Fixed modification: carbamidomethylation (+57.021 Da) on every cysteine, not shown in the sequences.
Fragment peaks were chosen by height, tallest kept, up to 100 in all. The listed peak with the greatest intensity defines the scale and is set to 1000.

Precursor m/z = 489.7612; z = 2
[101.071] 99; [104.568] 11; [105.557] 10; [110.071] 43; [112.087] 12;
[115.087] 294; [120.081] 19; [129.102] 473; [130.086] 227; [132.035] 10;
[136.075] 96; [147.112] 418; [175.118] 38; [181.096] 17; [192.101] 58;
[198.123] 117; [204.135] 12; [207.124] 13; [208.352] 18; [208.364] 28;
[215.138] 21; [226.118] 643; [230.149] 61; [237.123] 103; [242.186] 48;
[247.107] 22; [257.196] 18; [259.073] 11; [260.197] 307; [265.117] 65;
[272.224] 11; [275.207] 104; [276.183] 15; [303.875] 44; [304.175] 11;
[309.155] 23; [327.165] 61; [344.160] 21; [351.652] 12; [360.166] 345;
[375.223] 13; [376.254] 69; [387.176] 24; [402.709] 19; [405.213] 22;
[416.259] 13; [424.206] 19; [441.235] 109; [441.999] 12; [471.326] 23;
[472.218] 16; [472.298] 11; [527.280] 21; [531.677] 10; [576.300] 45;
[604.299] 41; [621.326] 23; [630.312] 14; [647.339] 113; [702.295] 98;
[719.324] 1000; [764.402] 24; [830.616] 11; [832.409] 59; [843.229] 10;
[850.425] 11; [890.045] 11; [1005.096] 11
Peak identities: 147.112 [y_1]; 260.197 [y_2]; 375.223 [y_3]; 304.175 [b_2]; 441.235 [b_3]; 604.299 [b_4]; 719.324 [b_5]; 360.166 [b_5++]; 832.409 [b_6]; 129.102 [y_1-H2O]; 130.086 [y_1-NH3]; 242.186 [y_2-H2O]; 402.709 [y_6-H2O++]; 424.206 [b_3-NH3]; 702.295 [b_5-NH3]; 351.652 [b_5-NH3++]; 276.183 [a_2]; 576.300 [a_4]; 110.071 [imm. H]; 112.087 [imm. R-NH3]; 120.081 [imm. F]; 136.075 [imm. Y]
Peptide call: RFHYDIK (confidence 95%)
PTMs: none | Formula: C46H67N13O11

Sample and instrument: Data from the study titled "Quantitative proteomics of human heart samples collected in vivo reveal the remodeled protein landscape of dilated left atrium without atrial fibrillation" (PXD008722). Taxonomy: Homo sapiens. Recorded for this sample: material: right atrium biopsy; clinical group: mitral valve regurgitation; fraction: 11. Digestion of the proteins employed trypsin. For these measurements the instrument was Q Exactive and fragmentation was done by HCD.